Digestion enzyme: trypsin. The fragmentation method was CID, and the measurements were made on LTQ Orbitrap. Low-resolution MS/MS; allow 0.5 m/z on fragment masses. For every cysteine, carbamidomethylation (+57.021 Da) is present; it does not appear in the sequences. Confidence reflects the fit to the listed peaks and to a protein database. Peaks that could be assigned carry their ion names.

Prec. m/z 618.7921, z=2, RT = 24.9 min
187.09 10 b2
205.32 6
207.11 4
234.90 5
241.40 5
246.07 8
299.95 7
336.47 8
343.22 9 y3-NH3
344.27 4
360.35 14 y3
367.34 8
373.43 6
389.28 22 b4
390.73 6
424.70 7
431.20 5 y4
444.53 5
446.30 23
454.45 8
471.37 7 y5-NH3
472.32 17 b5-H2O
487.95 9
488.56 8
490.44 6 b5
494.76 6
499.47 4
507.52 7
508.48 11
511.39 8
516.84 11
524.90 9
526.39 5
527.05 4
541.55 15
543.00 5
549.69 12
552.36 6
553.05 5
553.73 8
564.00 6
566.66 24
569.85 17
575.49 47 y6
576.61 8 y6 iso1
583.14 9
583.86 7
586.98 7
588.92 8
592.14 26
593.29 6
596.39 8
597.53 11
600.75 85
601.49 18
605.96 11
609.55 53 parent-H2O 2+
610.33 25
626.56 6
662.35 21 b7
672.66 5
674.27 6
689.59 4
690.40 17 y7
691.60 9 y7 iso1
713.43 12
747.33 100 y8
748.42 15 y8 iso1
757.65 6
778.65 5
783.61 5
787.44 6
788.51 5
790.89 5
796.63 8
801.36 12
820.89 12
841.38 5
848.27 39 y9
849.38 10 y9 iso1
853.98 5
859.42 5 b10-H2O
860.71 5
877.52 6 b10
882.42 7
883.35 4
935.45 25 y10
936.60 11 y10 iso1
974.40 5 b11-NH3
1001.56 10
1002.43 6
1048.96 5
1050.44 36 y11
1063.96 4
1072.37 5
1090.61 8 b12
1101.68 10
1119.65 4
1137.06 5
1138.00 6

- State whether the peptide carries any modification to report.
  No modifications to list.

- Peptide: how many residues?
  The peptide has 13 residues.

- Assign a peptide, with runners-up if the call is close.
  VSDSTGDSGANVK (high, 99%)

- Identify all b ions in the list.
  b2, b4, b5, b7, b10 and b12.